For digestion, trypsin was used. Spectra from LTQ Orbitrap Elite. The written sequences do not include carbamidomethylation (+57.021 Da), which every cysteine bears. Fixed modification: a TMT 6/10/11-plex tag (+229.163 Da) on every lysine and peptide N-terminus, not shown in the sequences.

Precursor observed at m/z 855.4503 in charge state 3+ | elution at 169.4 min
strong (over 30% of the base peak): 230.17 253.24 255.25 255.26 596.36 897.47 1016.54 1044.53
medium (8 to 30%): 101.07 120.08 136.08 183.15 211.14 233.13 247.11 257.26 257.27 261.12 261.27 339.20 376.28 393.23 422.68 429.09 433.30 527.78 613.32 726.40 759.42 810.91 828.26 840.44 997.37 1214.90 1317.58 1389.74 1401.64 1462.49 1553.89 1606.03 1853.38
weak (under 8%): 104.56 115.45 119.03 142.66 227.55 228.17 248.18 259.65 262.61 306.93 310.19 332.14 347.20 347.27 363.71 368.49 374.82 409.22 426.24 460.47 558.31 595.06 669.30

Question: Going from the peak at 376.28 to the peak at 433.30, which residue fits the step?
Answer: That is a gap of 57.02, so it matches glycine (G) (residue mass 57.02).

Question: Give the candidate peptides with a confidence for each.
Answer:
#1 YYGIGGGFPLQYYPYYGK (99%)

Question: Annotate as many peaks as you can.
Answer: Q immonium 101.07, F immonium 120.08, Y immonium 136.08, cleaved tag 230.17, int PLQ 339.20, y1 376.28, b1 393.23, y2 433.30, y3 596.36, b3 613.32, b4 726.40, y4 759.42, b6 840.44, b7 897.47, a8 1016.54, b8 1044.53

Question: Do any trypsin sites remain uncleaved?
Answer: None were missed.

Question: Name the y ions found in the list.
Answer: y1, y2, y3 and y4.